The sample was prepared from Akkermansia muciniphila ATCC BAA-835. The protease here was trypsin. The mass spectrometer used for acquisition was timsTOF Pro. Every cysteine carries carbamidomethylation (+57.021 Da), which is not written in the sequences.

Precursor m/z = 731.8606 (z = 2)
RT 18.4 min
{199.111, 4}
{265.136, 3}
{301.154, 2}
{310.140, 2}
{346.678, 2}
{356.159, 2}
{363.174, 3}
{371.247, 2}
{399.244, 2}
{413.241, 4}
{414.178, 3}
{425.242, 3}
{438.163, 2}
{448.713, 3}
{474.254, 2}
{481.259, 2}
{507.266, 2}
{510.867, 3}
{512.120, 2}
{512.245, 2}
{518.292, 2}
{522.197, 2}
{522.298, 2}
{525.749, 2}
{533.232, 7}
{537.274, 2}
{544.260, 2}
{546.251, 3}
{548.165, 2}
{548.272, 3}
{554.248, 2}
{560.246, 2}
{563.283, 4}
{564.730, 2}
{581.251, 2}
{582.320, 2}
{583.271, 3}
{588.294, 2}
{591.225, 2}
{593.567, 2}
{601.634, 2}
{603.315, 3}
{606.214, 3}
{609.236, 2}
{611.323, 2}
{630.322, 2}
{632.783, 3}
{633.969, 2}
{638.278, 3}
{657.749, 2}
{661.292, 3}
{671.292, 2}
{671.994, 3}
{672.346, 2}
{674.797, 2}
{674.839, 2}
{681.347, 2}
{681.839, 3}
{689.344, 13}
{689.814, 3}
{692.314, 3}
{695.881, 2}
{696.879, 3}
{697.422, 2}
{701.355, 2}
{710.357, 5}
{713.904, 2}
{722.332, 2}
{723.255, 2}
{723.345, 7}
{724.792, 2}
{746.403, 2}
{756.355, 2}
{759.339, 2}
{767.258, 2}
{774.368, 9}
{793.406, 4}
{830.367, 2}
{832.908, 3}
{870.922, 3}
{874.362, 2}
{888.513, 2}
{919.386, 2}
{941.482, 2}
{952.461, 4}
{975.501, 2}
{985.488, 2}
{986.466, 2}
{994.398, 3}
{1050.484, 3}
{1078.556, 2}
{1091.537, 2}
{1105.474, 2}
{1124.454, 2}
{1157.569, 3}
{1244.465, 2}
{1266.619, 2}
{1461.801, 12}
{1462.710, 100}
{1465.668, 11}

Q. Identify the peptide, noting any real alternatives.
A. TPTLFELQGGDER
Estimated probability: 0.99
Close rivals: -

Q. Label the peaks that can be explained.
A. 199.111 -> b2; 413.241 -> b4; 525.749 -> y9++; 533.232 -> y5; 661.292 -> y6; 672.346 -> y12-H2O++; 681.347 -> y12++; 689.344 -> b6; 723.345 -> precursor-NH3++; 756.355 -> y7-H2O; 774.368 -> y7; 1050.484 -> y9

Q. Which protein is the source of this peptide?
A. Uncharacterized protein (Amuc_1843, B2UN49), residues 193 to 205.

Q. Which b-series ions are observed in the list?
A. b2, b4 and b6.

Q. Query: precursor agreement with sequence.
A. The error is -2.3 ppm, given a calculated m/z of 731.8623.

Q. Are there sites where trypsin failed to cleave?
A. Count: 0.